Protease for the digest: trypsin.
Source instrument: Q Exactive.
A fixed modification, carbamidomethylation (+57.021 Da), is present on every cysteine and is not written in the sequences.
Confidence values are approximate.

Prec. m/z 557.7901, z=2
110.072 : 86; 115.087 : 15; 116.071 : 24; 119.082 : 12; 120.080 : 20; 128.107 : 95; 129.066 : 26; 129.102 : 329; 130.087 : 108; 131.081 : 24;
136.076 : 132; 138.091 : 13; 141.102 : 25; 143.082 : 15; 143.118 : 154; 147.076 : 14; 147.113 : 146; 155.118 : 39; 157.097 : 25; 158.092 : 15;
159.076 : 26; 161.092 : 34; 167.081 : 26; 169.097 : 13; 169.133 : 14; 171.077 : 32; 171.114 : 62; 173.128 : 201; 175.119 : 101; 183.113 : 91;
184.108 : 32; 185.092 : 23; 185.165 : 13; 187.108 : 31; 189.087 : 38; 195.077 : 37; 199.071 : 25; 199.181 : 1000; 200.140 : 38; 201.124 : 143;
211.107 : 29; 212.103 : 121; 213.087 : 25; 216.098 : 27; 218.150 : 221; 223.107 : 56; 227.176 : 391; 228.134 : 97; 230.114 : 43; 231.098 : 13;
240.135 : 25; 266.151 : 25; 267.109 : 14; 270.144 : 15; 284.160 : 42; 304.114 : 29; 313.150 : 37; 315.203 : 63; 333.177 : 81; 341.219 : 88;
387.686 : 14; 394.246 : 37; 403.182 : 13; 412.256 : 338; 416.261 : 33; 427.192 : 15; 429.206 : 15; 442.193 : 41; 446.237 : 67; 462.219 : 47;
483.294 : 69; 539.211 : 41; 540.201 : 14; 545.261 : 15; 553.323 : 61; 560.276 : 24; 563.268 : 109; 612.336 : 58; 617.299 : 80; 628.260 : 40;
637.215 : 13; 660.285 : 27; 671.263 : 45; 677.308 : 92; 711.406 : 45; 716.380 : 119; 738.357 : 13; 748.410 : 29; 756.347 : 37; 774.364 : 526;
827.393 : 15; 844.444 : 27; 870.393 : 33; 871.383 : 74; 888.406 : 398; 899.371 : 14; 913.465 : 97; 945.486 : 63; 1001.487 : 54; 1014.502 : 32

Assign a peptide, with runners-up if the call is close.
IINPNTEDAK, 99%

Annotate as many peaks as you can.
y1-H2O = 129.102; y1-NH3 = 130.087; y1 = 147.113; int(NP-CO) = 184.108; a2 = 199.181; y2-H2O = 200.140; y2-NH3 = 201.124; int(NP) = 212.103; int(TE-H2O) = 213.087; int(NT) = 216.098; y2 = 218.150; b2 = 227.176; int(IN) = 228.134; int(TE) = 231.098; int(PNT) = 313.150; y3 = 333.177; b3 = 341.219; y7++ = 387.686; int(NPNT) = 427.192; int(PNTE) = 442.193; y4 = 462.219; y5-H2O = 545.261; y5 = 563.268; int(PNTEDA) = 628.260; y6-NH3 = 660.285; y6 = 677.308; y7-H2O = 756.347; y7 = 774.364; y8-H2O = 870.393; y8-NH3 = 871.383; y8 = 888.406; y9 = 1001.487
Apparently also in the isolation window: GITQYHQIR [z=2] - b2 = 171.114; y1 = 175.119; y3 = 416.261; y4 = 553.323; y5 = 716.380; y6 = 844.444; y7 = 945.486